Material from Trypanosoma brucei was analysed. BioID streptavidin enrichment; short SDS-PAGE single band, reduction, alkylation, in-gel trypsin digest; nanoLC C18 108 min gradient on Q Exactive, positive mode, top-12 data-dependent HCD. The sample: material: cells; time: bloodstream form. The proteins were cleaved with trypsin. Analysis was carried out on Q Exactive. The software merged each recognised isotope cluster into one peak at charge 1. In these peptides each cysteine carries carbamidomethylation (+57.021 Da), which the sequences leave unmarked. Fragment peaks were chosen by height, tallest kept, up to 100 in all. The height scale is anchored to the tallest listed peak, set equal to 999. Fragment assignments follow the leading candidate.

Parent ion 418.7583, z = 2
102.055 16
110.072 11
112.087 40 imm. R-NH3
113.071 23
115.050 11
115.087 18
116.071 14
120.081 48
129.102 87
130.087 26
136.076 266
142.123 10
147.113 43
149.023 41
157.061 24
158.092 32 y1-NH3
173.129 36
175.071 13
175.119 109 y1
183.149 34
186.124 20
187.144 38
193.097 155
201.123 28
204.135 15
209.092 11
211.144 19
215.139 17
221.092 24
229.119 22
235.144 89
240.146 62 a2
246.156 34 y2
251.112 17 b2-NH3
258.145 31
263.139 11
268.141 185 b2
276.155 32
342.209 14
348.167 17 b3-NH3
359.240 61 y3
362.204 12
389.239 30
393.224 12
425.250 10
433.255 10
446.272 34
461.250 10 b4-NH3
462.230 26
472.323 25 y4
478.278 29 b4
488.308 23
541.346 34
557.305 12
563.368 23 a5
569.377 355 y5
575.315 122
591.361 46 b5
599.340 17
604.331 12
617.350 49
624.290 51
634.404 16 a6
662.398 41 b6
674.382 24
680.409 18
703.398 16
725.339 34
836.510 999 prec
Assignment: [Gln->pyro-Glu]-QRPIIAR
Conf.: secure, 99%
Next best: -
Modified residues: cyclisation to pyroglutamate on the N-terminus | Molecular formula: C37H65N13O9 | Matched intensity: 54% | Backbone bonds with an ion: 5 of 6 | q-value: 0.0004 | Precursor neutral mass: 835.502 Da | Order taken from the database: Q1-R2